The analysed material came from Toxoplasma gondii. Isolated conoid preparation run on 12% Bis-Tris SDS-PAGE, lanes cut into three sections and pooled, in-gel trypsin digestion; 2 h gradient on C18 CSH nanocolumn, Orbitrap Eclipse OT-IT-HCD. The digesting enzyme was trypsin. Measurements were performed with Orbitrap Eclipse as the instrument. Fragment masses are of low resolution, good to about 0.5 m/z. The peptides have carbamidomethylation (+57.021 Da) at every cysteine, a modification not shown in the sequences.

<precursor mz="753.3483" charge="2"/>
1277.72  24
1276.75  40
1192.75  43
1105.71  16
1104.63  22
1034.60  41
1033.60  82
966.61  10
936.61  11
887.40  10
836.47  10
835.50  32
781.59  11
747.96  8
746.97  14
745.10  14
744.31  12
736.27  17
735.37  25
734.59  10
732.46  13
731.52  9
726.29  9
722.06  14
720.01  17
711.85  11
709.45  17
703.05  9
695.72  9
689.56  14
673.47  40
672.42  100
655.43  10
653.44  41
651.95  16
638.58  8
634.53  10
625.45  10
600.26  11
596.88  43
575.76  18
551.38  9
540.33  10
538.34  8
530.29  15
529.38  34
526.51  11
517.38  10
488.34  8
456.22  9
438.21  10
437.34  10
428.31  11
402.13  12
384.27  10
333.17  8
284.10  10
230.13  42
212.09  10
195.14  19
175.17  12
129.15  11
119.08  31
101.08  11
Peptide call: TQGDAPTYPNQGEK
ID confidence: 99%
Competing matches: none close
Calculated monoisotopic mass: 1504.6794 Da | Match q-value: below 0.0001 | Measured neutral mass: 1504.682 Da | Order not fixed by the main ion series: G3-D4, P9-Q11, G12-K14
Assignments: 129.15 is y1-H2O | 230.13 is b2 | 333.17 is y3 | 384.27 is b4-H2O | 402.13 is b4 | 456.22 is b5-NH3 | 517.38 is y9^2 | 653.44 is b7-H2O | 655.43 is y6-NH3 | 672.42 is y6 | 673.47 is y6 M+1 | 703.05 is y13^2 | 744.31 is parent-H2O^2 | 835.50 is y7 | 836.47 is y7 M+1 | 936.61 is y8 | 1033.60 is y9 | 1034.60 is y9 M+1 | 1104.63 is y10 | 1105.71 is y10 M+1 | 1276.75 is y12 | 1277.72 is y12 M+1